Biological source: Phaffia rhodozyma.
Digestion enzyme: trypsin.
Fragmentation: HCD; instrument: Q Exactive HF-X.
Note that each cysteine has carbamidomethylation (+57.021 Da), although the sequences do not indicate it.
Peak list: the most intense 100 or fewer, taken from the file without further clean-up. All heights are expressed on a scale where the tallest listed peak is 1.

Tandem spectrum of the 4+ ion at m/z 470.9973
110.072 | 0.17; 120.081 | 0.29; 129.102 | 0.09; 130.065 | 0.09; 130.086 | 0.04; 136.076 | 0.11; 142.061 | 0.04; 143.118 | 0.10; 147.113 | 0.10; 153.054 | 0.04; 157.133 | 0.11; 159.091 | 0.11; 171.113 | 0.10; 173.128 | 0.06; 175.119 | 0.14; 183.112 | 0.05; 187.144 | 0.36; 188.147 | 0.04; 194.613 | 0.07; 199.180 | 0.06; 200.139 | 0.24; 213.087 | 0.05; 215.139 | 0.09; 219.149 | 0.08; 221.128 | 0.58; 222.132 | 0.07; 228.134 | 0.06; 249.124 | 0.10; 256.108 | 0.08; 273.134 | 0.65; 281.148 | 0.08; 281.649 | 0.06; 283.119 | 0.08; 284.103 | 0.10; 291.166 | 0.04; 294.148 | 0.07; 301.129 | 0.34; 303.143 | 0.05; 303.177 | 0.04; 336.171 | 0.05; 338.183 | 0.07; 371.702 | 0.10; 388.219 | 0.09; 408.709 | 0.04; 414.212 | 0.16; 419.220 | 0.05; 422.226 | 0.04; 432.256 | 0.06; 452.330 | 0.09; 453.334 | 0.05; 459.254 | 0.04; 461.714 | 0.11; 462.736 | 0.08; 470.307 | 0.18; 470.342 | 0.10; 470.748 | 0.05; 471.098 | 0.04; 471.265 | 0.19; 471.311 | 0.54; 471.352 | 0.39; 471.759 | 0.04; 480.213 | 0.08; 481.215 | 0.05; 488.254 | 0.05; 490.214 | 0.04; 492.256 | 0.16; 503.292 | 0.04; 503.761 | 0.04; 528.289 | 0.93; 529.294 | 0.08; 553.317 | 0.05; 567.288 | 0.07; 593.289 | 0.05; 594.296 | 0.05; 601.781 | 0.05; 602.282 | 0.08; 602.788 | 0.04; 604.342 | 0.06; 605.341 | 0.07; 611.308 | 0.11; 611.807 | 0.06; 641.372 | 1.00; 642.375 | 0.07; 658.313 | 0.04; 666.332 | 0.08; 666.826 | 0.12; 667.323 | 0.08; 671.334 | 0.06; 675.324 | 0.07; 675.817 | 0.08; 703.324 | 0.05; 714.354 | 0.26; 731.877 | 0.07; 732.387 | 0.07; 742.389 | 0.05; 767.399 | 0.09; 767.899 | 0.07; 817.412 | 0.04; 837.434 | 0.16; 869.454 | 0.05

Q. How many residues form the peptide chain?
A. 17 residues.

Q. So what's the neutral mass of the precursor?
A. 1879.960 Da, found by subtracting 1.00728 from the m/z and multiplying the difference by 4.

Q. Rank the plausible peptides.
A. TFVALQTNHHQTASLGR
Est. probability: 99%

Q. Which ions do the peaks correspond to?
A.
- 221.13: a(2)
- 120.08: immonium F
- 110.07: immonium H
- 175.12: y(1)
- 666.83: y(12)-NH3 2+
- 611.31: y(11) 2+
- 249.12: b(2)
- 767.40: y(14) 2+
- 667.32: y(12)-NH3 2+ isotope
- 666.33: y(12)-H2O 2+
- 731.88: y(13) 2+
- 222.13: a(2) isotope
- 767.90: y(14) 2+ isotope
- 604.34: y(6)
- 432.26: y(4)
- 611.81: y(11) 2+ isotope
- 869.45: y(8)
- 488.25: y(13) 3+
- 503.76: y(9) 2+
- 503.29: y(5)
Apparently also in the isolation window: NWLGPAQR, 2+, precursor 471.25. Ions: b(2) 301.13, y(2) 303.18, b(3) 414.21, y(4) 471.27, y(5) 528.29, y(6) 641.37